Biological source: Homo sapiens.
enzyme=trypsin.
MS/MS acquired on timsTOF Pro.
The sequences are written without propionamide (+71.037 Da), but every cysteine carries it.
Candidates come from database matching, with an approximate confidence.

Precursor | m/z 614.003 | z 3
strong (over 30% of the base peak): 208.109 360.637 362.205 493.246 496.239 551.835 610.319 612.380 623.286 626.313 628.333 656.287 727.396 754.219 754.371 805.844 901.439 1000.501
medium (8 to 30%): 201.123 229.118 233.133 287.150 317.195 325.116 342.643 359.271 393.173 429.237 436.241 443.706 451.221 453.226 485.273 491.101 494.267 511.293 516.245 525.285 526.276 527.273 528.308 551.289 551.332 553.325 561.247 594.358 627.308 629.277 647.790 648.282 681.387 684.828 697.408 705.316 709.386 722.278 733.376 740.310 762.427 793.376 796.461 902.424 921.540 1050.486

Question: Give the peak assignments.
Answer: 362.205 -> y3 +TNK; 626.313 -> y5 +TY; 754.371 -> y6 +Q; 901.439 -> y7 +F; 451.221 -> y7^2; 1000.501 -> y8 +V; 229.118 -> b2 +ID; 429.237 -> b4 +TV; 628.333 -> b6 +AQ; 727.396 -> b7 +V; 610.319 -> b6-18; 709.386 -> b7-18; 921.540 -> b9-18; 201.123 -> a2; 393.173 -> QTY internal

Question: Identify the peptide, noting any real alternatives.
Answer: IDTVAQVIVFQTYTNK 99%

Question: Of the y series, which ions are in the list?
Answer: y3, y5, y6, y7 and y8.

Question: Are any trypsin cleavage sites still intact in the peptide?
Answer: No site was missed.

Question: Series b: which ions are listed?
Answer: b2, b4, b6 and b7.